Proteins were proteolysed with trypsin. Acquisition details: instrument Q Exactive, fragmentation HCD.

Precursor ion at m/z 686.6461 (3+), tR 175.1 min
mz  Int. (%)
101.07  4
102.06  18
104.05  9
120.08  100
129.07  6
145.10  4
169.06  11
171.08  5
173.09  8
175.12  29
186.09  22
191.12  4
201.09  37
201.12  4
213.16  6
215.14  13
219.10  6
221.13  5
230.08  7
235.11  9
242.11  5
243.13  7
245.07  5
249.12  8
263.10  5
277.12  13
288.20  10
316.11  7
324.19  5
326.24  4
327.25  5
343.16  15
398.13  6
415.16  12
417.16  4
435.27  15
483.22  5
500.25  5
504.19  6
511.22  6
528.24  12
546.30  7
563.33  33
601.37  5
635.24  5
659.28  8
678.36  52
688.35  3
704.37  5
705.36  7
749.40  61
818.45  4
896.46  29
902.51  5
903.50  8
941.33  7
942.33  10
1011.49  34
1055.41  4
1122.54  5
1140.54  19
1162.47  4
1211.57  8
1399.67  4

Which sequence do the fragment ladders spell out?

From precursor m/z 686.6461 and charge 3+, the neutral mass comes to 2056.916 Da.

y ladder, starting at 19.018 for water plus a proton, read from the C-terminus:
y1 175.12: +156.10 = R
y2 288.20: +113.08 = L/I
y3 435.27: +147.07 = F
y4 563.33: +128.06 = Q
y5 678.36: +115.03 = D
y6 749.40: +71.04 = A
y7 896.46: +147.06 = F
y8 1011.49: +115.03 = D
y9 1140.54: +129.05 = E
y10 1211.57: +71.03 = A
Interval from the last y ion to the full peptide (MH+): 846.35 = residues not identified by this step

b series from the N-terminal end, starting value H+ (1.007):
b2 186.09: +185.08 = a gap, perhaps A + N, or G + Q
b4 415.16: +229.07 = a gap, perhaps D + N
b5 528.24: +113.08 = L/I
b6 659.28: +131.04 = M
b(n) 1162.47: +503.19 = residues not identified by this step

From b 659.28, y 1211.57 and the neutral mass: 188.08 = a gap, perhaps G + M, or S + T

The steps fix [185.08 Da][229.07 Da]LM[188.08 Da]AEDFADQFLR, where a mass stands for residues that they leave open. Each L may be isoleucine.

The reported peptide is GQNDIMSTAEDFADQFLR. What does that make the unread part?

GQ accounts for the 185.08 gap (calc. 185.080).
ND accounts for the 229.07 gap (calc. 229.070).
ST accounts for the 188.08 gap (calc. 188.080).
The whole peptide comes to 2056.916 Da, against 2056.916 measured.

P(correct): 99%
Identified fragments: 175.12 = y1, 288.20 = y2, 435.27 = y3, 563.33 = y4, 678.36 = y5, 749.40 = y6, 896.46 = y7, 1011.49 = y8, 1140.54 = y9, 1211.57 = y10, 186.09 = b2, 415.16 = b4, 528.24 = b5, 659.28 = b6, 1162.47 = b11, 546.30 = y4-NH3, 169.06 = b2-NH3, 398.13 = b4-NH3, 511.22 = b5-NH3, 145.10 = int TA-CO, 173.09 = int TA, 201.09 = int AE, 230.08 = int ND, 235.11 = int DF-CO, 263.10 = int DF, 316.11 = int AED, 343.16 = int NDI, 417.16 = int TAED, 101.07 = immonium Q, 102.06 = immonium E, 104.05 = immonium M, 120.08 = immonium F